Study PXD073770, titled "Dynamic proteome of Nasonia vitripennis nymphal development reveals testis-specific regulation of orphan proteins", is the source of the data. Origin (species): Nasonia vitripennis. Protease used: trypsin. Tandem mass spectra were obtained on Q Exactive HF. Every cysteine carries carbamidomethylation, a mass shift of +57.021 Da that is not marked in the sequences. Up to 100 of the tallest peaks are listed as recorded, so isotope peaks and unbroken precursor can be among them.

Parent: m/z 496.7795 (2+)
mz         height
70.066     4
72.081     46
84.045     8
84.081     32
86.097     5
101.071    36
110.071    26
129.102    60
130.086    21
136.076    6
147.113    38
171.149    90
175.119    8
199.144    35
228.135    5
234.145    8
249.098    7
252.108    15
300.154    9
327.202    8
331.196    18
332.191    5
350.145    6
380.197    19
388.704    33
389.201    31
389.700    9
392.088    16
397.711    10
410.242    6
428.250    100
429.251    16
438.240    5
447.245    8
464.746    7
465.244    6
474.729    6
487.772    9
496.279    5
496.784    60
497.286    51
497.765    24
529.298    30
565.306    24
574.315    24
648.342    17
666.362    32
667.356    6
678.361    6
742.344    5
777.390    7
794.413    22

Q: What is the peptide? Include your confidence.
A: VVQHTPPSK
Chance of being right: 99%

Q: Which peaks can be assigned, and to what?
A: 147.113 (y1), 234.145 (y2), 331.196 (y3), 428.250 (y4), 529.298 (y5), 666.362 (y6), 794.413 (y7), 397.711 (y7++), 447.245 (y8++), 199.144 (b2), 327.202 (b3), 565.306 (b5), 129.102 (y1-H2O), 130.086 (y1-NH3), 410.242 (y4-H2O), 648.342 (y6-H2O), 777.390 (y7-NH3), 388.704 (y7-H2O++), 389.201 (y7-NH3++), 438.240 (y8-H2O++), 171.149 (a2), 487.772 (precursor-H2O++), 228.135 (VQ internal), 70.066 (P immonium), 72.081 (V immonium), 84.045 (Q-NH3 immonium), 84.081 (K-NH3 immonium), 101.071 (Q immonium), 110.071 (H immonium), 389.700 (y7-NH3++ isotope), 429.251 (y4 isotope)

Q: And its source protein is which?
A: Cation-transporting ATPase 13A1 (A0A7M6UEZ7), residues 345 to 353.